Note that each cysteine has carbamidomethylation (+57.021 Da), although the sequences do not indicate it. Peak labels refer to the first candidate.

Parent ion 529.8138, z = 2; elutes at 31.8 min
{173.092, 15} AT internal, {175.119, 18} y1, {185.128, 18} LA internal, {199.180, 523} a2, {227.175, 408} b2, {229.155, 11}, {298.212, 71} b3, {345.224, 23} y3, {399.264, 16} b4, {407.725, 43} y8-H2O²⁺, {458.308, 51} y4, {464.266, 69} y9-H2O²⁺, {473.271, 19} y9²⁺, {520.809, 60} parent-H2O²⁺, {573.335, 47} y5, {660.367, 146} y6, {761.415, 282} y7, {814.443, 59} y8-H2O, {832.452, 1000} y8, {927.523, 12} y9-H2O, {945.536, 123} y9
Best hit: ILATSDIAVR
Confidence in the match: 99%
Share of listed intensity explained: 100%
Cleavages seen: 8 of 9
Neutral mass: 1057.613 Da
Residues the ladder does not order: A8-V9

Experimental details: Experimental condition: run type: standard. The fragments were produced by HCD. Material: synthetic peptides.